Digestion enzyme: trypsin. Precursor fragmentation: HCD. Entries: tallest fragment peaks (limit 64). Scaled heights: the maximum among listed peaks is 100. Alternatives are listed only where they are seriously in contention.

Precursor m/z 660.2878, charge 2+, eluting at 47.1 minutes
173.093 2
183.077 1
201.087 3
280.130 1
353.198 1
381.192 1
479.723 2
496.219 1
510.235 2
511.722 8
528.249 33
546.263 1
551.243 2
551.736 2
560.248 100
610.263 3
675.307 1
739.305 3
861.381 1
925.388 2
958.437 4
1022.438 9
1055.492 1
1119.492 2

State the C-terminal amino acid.
R (arginine).

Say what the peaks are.
173.093 [a2]; 183.077 [b2-H2O]; 201.087 [b2]; 280.130 [b3-H2O]; 381.192 [int PPW]; 479.723 [y8-CH4SO²⁺]; 496.219 [y4]; 510.235 [int PPWE]; 511.722 [y8²⁺]; 528.249 [y9-CH4SO²⁺]; 546.263 [y5-CH4SO]; 551.243 [y9-H2O²⁺]; 551.736 [y9-NH3²⁺]; 560.248 [y9²⁺]; 610.263 [y5]; 675.307 [y6-CH4SO]; 739.305 [y6]; 861.381 [y7-CH4SO]; 925.388 [y7]; 958.437 [y8-CH4SO]; 1022.438 [y8]; 1055.492 [y9-CH4SO]; 1119.492 [y9]

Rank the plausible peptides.
EAPPWENSSM(+15.99)R
Confidence: very high, 99%

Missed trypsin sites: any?
None were missed.

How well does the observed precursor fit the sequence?
The computed m/z is 660.2879; the error is therefore -0.1 ppm.

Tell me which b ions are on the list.
b2.